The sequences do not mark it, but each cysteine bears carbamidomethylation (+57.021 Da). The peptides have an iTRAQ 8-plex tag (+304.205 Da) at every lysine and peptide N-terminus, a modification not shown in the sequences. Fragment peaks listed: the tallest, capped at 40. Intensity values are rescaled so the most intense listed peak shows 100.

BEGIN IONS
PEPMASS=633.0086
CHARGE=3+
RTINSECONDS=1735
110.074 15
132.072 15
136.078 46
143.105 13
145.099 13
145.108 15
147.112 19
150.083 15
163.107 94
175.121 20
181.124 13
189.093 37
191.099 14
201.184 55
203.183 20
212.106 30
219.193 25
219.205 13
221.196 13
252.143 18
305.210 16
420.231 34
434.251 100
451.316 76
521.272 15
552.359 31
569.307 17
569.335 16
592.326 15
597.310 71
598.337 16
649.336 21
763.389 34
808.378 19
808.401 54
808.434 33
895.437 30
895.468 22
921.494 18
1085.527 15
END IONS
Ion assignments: 451.316 [y1 +K], 552.359 [y2 +T], 434.251 [b1 +E], 597.310 [b2 +Y], 808.401 [b4 +PN], 921.494 [b5 +L], 569.307 [a2], 136.078 [Imm-Y], 305.210 [intact tag]
Sequence: EYPNLFNYTK (firm)
Formula: C75[13C]14H133N19[15N]2O24; Precursor error: -10.7 ppm; Share of listed intensity explained: 37%; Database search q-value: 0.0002; Protein: GST C-terminal domain-containing protein (Ahy_B04g070758, A0A444ZJ26); Location: 263-272; Measured neutral mass: 1896.004 Da; Order not shown by the fragments: P3-N4, F6-Y8

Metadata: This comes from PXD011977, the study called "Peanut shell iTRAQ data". Sample from Arachis hypogaea. Experimental condition: run type: fraction series; material: shell; extract: high-pH reversed-phase peptide fraction; itraq channels: mixed treatment conditions. Proteins were subjected to digestion with trypsin. The instrument in this experiment was TripleTOF 5600.